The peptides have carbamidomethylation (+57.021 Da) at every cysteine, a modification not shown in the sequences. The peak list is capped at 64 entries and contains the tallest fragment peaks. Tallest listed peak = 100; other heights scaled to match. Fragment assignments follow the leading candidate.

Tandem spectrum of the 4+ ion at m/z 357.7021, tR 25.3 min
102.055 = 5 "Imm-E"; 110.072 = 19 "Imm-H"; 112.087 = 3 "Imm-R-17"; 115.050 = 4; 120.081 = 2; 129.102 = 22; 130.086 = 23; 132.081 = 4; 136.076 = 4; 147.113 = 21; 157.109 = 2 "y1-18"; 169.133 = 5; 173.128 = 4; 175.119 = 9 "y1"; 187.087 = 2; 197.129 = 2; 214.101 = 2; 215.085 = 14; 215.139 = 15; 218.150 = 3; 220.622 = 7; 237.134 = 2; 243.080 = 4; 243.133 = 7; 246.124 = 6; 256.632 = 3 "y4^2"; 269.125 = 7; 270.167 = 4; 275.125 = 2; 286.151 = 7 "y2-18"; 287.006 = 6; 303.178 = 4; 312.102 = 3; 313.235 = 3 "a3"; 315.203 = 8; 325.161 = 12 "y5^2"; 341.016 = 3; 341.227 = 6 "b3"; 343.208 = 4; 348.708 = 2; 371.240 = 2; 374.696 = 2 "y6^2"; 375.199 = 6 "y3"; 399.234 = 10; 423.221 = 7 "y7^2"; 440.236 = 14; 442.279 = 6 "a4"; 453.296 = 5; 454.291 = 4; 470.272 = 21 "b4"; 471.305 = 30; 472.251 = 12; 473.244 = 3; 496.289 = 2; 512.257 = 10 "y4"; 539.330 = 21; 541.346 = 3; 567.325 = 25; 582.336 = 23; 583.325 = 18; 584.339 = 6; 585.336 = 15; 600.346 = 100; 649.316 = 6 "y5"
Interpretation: RAIEIPVHHAER
Est. probability: 99%
Modifications: none
Formula: C62H102N22O17
Precursor mass error: -0.0 ppm
Matched intensity: 21%
Bond coverage: 8 of 11
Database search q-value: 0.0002
Neutral mass: 1426.779 Da

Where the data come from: Digestion of the proteins employed trypsin. Spectra were acquired by HCD fragmentation; the instrument was Q Exactive HF.